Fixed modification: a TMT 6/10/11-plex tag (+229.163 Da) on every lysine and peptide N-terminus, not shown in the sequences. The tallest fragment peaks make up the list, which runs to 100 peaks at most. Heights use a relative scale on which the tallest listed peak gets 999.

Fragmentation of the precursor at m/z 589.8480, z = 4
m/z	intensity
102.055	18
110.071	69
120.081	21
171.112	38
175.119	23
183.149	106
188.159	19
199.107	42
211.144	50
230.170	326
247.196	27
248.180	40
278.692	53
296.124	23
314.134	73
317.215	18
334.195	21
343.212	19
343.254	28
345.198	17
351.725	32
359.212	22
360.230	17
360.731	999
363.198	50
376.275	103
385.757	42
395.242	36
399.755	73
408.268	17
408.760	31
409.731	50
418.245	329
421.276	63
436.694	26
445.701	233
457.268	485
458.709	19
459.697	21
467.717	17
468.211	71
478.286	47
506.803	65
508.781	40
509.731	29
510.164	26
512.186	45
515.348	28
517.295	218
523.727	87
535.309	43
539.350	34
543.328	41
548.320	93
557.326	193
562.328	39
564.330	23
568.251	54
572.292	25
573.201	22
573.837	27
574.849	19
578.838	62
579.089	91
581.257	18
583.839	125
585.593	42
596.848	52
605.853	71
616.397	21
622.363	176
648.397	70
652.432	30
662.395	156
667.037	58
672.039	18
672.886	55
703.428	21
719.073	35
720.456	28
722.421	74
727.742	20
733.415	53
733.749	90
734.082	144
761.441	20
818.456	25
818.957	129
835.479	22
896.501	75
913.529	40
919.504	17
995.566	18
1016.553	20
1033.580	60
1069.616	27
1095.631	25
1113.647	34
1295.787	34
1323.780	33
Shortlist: {"IGRIEDVTPIPTDSTRK": 0.99}
Molecular formula: C97[13C]8H180N26[15N]2O32
Calculated monoisotopic mass: 2355.3528 Da
Source protein: 40S ribosomal protein S11 (PF3D7_0516200, A0A5K1K925)
Location: 126-142
Measured neutral mass: 2355.363 Da
Matched peaks: 376.275 y1, 317.215 y3^2+, 720.456 y4, 360.731 y4^2+, 835.479 y5, 418.245 y5^2+, 1033.580 y7, 517.295 y7^2+, 345.198 y7^3+, 573.837 y8^2+, 622.363 y9^2+, 672.886 y10^2+, 722.421 y11^2+, 672.039 y16^3+, 343.254 b1, 278.692 b3^2+, 399.755 b5^2+, 913.529 b6, 457.268 b6^2+, 506.803 b7^2+, 1113.647 b8, 557.326 b8^2+, 605.853 b9^2+, 1323.780 b10, 662.395 b10^2+, 761.441 b12^2+, 818.957 b13^2+, 515.348 y2-NH3, 616.397 y3-NH3, 703.428 y4-NH3, 351.725 y4-H2O^2+, 818.456 y5-NH3, 409.731 y5-NH3^2+, 919.504 y6-NH3, 1016.553 y7-NH3, 508.781 y7-NH3^2+, 539.350 b3-NH3, 652.432 b4-NH3, 896.501 b6-NH3, 995.566 b7-NH3, 1095.631 b8-H2O, 548.320 b8-H2O^2+, 596.848 b9-H2O^2+, 1295.787 a10, 585.593 precursor-NH3^4+, 171.112 TP-CO internal, 183.149 PI-CO internal, 199.107 TP internal, 211.144 PI internal, 296.124 PTD-H2O internal, 314.134 PTD internal, 102.055 E immonium, 230.170 tag ion

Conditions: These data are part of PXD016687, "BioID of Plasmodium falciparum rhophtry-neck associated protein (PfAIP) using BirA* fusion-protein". Biological source: Plasmodium falciparum. The study characterises the rhoptry protein ARO and its interacting protein AIP in Plasmodium falciparum and their role in red blood cell invasion. Proximity biotinylation (DiQ-BioID) was used: parasites expressing PfAIP-2xFKBP-GFP and a mCherry-FRB-BirA* ligase were split into rapalog-treated and untreated cultures, biotinylated proteins were enriched and compared by TMT labelling. Recorded for this sample: material: schizont-infected erythrocytes; genotype: PfAIP-2xFKBP-GFP with mCherry-FRB-BirA* ligase; extract: streptavidin enrichment of biotinylated proteins; method: TMT labelling, nanoLC-MS/MS Q Exactive Plus, positive DDA; mixed samples: rapalog-treated and untreated. Proteins were cut into peptides with trypsin.